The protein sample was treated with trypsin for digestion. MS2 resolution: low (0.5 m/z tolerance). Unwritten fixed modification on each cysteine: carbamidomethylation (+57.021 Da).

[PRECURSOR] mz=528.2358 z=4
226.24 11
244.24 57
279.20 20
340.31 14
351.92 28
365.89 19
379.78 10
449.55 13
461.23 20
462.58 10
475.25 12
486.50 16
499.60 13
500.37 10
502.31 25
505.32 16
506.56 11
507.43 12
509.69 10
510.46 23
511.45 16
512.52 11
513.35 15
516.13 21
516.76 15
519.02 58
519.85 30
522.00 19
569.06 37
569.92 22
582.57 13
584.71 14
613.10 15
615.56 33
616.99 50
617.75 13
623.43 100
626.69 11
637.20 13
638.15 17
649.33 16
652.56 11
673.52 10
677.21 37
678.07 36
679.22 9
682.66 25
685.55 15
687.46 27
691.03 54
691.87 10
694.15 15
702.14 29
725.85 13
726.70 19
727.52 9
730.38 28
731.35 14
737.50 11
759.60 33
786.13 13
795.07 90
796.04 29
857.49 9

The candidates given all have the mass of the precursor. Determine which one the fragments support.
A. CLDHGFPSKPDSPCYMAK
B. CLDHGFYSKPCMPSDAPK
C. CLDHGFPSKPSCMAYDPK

Candidate C.

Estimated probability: 95%
Fragment assignments: 244.24 is y2, 365.89 is b6++, 691.03 is y12++, 694.15 is b12++, 730.38 is b6, 731.35 is b6 isotope, 759.60 is b13++, 795.07 is b14++